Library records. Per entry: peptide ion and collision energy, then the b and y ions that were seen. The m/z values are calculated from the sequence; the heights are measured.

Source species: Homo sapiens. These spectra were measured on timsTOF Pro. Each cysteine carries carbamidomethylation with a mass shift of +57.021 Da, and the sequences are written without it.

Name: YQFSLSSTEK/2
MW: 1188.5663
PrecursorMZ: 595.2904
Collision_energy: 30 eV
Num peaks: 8
439.1976 74 b3
464.2351 62 y4
526.2296 70 b4
551.2672 74 y5
664.3512 100 y6
751.3832 66 y7
898.4517 55 y8
1026.5103 35 y9

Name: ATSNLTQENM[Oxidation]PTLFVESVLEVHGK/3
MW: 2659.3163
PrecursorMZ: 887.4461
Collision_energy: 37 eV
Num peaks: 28
374.1670 39 b4
434.7480 67 y8^2+
440.2616 64 y4
487.2511 61 b5
499.2693 62 y9^2+
548.8035 48 y10^2+
569.3042 28 y5
588.2988 44 b6
678.8797 77 y12^2+
682.3882 59 y6
716.3574 25 b7
777.9299 100 y14^2+
781.4567 34 y7
845.4000 30 b8
851.4476 35 y15^2+
868.4887 39 y8
908.4691 48 y16^2+
959.4429 75 b9
972.9904 39 y17^2+
997.5313 27 y9
1037.0197 52 y18^2+
1087.5436 30 y19^2+
1096.5997 17 y10
1144.0856 35 y20^2+
1243.6681 13 y11
1244.6230 51 y22^2+
1304.5787 28 b12
1417.6627 48 b13

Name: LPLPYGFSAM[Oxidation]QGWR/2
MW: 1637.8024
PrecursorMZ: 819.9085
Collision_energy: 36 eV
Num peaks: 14
324.2282 65 b3
418.2197 100 y3
421.2809 90 b4
546.2783 25 y4
584.3442 68 b5
764.3508 83 y6
788.4341 70 b7
851.3829 42 y7
875.4662 50 b8
998.4512 41 y8
1055.4728 96 y9
1218.5360 54 y10
1315.5889 37 y11
1428.6729 45 y12

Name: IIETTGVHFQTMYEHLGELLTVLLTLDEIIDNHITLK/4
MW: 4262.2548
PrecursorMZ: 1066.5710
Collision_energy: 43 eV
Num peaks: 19
227.1754 100 b2
361.2445 53 y3
474.3286 73 y4
558.3134 18 b5
598.3377 81 y10^2+
655.8512 25 y11^2+
712.3932 94 y12^2+
725.4304 74 y6
762.9171 78 y13^2+
840.4574 58 y7
851.4622 26 b8
894.4247 92 b15^2+
950.9667 91 b16^2+
953.5414 33 y8
1066.6255 17 y9
1195.6681 31 y10
1238.7173 78 y22^2+
1257.1409 44 b22^2+
1310.6951 45 y11

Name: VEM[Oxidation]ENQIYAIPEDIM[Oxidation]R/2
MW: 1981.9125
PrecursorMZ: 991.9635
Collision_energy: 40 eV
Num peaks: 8
505.1963 57 b4
619.2392 86 b5
747.2978 89 b6
776.3607 100 y6
860.3818 11 b7
1094.4823 98 b9
1123.5452 43 y9
1207.5664 76 b10